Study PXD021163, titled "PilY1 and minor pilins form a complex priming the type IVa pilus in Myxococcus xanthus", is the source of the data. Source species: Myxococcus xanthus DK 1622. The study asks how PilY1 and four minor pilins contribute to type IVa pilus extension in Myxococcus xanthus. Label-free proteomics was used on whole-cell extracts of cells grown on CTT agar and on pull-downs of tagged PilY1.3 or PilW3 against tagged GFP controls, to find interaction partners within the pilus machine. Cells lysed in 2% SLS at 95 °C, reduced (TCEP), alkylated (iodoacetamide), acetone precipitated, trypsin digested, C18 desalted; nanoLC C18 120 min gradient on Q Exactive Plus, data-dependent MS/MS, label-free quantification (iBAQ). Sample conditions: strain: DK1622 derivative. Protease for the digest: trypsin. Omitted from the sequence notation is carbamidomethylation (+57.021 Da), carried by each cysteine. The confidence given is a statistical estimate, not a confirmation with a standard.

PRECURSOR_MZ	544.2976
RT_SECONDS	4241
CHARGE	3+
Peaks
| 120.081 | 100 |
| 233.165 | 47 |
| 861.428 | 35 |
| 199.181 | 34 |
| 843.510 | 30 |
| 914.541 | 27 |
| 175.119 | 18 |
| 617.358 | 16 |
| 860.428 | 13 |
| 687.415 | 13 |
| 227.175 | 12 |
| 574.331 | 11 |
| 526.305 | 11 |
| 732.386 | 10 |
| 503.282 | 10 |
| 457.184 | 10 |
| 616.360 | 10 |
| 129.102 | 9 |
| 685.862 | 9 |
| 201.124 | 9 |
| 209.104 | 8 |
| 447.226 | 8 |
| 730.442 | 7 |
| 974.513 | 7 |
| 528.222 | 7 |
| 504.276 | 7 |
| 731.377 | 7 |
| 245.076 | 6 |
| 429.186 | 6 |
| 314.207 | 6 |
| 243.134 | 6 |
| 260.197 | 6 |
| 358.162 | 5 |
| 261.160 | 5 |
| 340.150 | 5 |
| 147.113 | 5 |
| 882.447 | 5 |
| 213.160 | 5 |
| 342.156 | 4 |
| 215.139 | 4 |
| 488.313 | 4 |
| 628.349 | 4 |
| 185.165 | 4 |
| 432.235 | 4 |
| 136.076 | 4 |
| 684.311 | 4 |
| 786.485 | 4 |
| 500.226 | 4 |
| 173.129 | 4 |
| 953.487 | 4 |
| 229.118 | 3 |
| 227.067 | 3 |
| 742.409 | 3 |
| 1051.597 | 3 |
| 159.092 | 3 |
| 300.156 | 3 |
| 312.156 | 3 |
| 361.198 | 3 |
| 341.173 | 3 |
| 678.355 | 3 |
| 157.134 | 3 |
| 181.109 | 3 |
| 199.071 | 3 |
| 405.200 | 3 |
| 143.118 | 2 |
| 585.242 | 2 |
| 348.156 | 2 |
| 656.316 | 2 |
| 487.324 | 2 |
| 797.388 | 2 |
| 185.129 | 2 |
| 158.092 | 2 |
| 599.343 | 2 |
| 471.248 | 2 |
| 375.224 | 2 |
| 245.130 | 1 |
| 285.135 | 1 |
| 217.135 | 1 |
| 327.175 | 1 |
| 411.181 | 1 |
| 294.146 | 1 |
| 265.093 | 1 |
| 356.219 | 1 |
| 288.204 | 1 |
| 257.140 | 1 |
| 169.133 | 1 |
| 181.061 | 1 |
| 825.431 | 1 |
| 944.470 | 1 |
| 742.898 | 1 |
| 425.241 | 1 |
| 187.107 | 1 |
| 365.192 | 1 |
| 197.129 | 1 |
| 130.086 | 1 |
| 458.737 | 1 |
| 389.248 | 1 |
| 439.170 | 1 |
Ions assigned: imm(F) at 120.081 | a2 at 233.165 | y8 at 843.510 | y9 at 914.541 | y1 at 175.119 | y6 at 687.415 | y5 at 574.331 | y10 2+ at 526.305 | int. DGFH at 457.184 | y13 2+ at 685.862 | int. ID-CO at 201.124 | int. HA at 209.104 | b2 at 261.160 | int. VL at 213.160 | int. GFH at 342.156 | int. TL at 215.139 | y12 2+ at 628.349 | int. VL-CO at 185.165 | y7 at 786.485 | int. ID at 229.118 | y14 2+ at 742.409 | y10 at 1051.597 | int. LA-CO at 157.134 | int. HA-CO at 181.109 | int. LA at 185.129 | y1-NH3 at 158.092 | int. FH at 285.135 | y2 at 288.204 | int. FH-CO at 257.140 | b9 at 944.470 | int. HAGV at 365.192 | int. TL-H2O at 197.129 | y3 at 389.248
Matches:
#1 FIDGFHAGVLANTLR | 99%
Chemical formula: C75H115N21O20 | Monoisotopic mass: 1629.8627 Da | Error: +5.0 ppm | Bond coverage: 12 of 14 | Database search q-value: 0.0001 | Protein's organism: Myxococcus xanthus | Residues the ladder does not order: G4-F5, A11-N12